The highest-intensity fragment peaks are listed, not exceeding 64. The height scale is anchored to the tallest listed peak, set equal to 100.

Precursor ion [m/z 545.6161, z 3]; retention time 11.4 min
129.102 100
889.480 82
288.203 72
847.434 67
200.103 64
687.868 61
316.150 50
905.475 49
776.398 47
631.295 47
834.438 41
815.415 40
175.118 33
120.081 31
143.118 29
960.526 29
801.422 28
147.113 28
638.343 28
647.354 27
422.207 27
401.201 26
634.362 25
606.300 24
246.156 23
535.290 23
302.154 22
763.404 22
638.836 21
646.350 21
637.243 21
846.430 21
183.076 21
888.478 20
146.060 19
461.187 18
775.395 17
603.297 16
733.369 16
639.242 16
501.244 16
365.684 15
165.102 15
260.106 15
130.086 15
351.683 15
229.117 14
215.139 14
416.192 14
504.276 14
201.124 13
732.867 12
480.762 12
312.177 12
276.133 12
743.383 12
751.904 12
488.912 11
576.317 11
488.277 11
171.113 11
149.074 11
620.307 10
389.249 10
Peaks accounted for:
147.113 y1 +K
422.207 y4 +AGM[+15.9949]
535.290 y5 +I
634.362 y6 +V
763.404 y7 +E
834.438 y8 +A
905.475 y9 +A
732.867 y14++
488.912 y14+++
171.113 b2 +AV
631.295 b6
316.150 b6++
365.684 b7++ +V
401.201 b8++ +A
501.244 b10++ +AE
129.102 y1-H2O
130.086 y1-NH3
143.118 a2
603.297 a6
461.187 int(HEGH)
733.369 y14++ isotope
Matches:
* AVHEGHVAAEVIAGM[+15.9949]K | favoured
* AVHEGHVAAEVISGMK | outside chance
More than one sequence is compatible with the scan.
Observed mass: 1633.826 Da

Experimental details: Conditions of this sample: organism: unclassified Chromatiaceae bacterium; strain: isolate SS13; material: cells. The digest was prepared with trypsin. For these measurements the instrument was Q Exactive HF.